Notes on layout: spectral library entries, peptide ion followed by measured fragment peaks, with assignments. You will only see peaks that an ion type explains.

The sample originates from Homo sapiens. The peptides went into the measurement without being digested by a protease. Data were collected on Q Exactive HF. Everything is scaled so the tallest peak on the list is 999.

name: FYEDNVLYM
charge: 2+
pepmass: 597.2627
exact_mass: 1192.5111
Mz: [84.045,86.097,87.055,102.055,104.053,120.081,136.075,150.058,186.123,214.118,230.077,245.076,249.159,265.118,277.154,283.143,293.112,311.137,313.120,329.143,341.109,359.120,408.138,412.184,440.176,458.187,522.182,555.206,652.224,669.249,751.295,768.314]
rel: [47,399,16,38,126,136,999,285,17,24,30,13,55,22,23,79,34,51,172,50,32,36,17,22,36,27,19,23,16,45,27,35]
ann: ["imm(E-H2O)","imm(L/I)","imm(N)","imm(E)","imm(M)","imm(F)","imm(Y)","y1","int NV-CO","int NV","int DN","int ED","int LY-CO","int YE-CO","int LY","a2","int YE","b2","y2","int DNV","int EDN-H2O","int EDN","int YED","a3","b3","int EDNV","int YEDN","b4","b5-NH3","b5","b6-NH3","b6"]
Match probability: 99%

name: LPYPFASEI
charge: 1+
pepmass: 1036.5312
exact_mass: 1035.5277
Mz: [84.045,86.097,102.055,120.081,136.076,183.149,211.144,243.134,270.108,288.117,316.165,330.165,348.175,358.175,374.207,401.201,403.197,408.190,419.210,435.185,471.260,479.226,505.243,532.240,566.273,576.279,590.333,618.325,645.318,661.371,663.332,689.362,826.391,923.441]
rel: [50,200,42,199,409,300,465,103,103,91,999,43,41,105,187,70,246,76,56,36,122,64,111,267,44,112,66,41,121,76,516,42,58,59]
ann: ["imm(E-H2O)","imm(L/I)","imm(E)","imm(F)","imm(Y)","a2","b2","y2-H2O","int ASE-H2O","int ASE","int PFA","y3-H2O","y3","int PYP","b3","y4-H2O","int PFAS","int YPF","y4","int FASE","b4","int YPFA","int PYPF","int PFASE","y5","int PYPFA","a5","b5","y6-H2O","a6","y6","b6","y7","y8"]
Match probability: 99%